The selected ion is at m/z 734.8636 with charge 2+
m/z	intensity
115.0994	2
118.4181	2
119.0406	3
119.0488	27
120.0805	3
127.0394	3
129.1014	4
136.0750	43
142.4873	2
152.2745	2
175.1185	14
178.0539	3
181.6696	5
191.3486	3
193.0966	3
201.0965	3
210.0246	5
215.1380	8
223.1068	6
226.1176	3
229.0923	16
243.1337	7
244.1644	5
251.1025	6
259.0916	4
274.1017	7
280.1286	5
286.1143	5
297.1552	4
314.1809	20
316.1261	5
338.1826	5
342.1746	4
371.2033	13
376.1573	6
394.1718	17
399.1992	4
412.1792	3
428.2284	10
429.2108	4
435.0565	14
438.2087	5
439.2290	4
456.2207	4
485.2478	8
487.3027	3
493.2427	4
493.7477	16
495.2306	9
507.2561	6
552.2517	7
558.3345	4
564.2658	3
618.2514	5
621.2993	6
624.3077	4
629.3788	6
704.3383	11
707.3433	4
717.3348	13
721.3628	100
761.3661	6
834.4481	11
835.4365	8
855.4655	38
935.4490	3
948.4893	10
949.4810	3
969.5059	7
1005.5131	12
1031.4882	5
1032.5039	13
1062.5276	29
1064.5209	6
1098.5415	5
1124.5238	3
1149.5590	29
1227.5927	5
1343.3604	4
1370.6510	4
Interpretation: VGYSGGNIPNATYR
Posterior probability: 0.99
Modifications: none
Chemical formula: C64H97N19O21
Calculated mass: 1467.7106 Da
Mass error: +1.4 ppm
Bonds covered: 10 of 13
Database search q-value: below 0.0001
Protein match: Peptide methionine sulfoxide reductase MsrA (msrA, P9WJM5)
Protein's organism: Mycobacterium tuberculosis
Residues whose order the peaks leave open: V1-Y3, N10-A11
Annotated peaks: a2+ 129.1014 | imm Y 136.0750 | y1+ 175.1185 | internal GGN 229.0923 | internal SGGN 316.1261 | y2+ 338.1826 | internal GGNI 342.1746 | y3+ 439.2290 | y4-NH3+ 493.2427 | b7-NH3+ 618.2514 | y5+ 624.3077 | y6-NH3+ 704.3383 | y6+ 721.3628 | y7+ 834.4481 | y8+ 948.4893 | y9+ 1005.5131 | y10+ 1062.5276 | y11+ 1149.5590

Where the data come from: Biological source: Mycobacterium tuberculosis H37Rv. Enzyme: trypsin. Spectrometer: Orbitrap Eclipse.